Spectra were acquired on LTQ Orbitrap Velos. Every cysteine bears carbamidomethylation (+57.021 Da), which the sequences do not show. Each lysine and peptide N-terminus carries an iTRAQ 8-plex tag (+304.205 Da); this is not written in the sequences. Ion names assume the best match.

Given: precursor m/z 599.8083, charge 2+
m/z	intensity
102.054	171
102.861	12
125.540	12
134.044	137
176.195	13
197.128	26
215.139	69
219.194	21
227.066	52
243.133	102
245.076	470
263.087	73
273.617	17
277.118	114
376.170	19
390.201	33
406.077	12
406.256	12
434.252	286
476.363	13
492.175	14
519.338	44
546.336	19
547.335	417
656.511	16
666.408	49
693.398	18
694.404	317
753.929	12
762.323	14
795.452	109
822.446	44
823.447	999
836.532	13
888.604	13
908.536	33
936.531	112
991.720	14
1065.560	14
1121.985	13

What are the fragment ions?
{"102.054": "imm(E)", "134.044": "y1", "215.139": "internal-EI-CO", "243.133": "internal-EI", "245.076": "y2-H2O", "263.087": "y2", "277.118": "internal-FE", "376.170": "y3", "390.201": "internal-IFE", "406.256": "a1", "434.252": "b1", "519.338": "a2", "547.335": "b2", "666.408": "a3", "694.404": "b3", "795.452": "a4", "823.447": "b4", "908.536": "a5", "936.531": "b5", "1065.560": "b6"}

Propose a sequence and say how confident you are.
EIFEIED
How sure: 99%